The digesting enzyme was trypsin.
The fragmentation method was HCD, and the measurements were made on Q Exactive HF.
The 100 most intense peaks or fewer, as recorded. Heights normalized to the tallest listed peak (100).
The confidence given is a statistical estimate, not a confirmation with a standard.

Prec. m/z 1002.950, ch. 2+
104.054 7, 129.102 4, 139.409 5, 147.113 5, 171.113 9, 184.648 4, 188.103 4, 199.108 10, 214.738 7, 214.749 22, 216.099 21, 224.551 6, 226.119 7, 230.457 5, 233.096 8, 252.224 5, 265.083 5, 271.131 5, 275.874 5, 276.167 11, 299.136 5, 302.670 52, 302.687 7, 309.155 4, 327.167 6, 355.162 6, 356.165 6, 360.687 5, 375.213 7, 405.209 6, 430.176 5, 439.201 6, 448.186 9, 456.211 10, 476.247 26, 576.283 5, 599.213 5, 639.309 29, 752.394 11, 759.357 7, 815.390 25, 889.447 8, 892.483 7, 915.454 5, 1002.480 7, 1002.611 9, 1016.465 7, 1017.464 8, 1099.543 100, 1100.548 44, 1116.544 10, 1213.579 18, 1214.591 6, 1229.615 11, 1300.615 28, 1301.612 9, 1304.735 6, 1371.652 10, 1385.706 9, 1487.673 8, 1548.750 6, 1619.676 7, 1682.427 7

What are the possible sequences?
* MTNTADASNPSYLYAETR - very strong, 99%

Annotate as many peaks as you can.
y2: 276.167
y3: 405.209
y4: 476.247
y5: 639.309
y6: 752.394
y7: 915.454
y9: 1099.543
y10: 1213.579
y11: 1300.615
y12: 1371.652
b2: 233.096
b4: 448.186
b4-H2O: 430.176
int. TN-CO: 188.103
int. TN: 216.099
int. SNP: 299.136
immonium M: 104.054
y9+i: 1100.548
y10+i: 1214.591
y11+i: 1301.612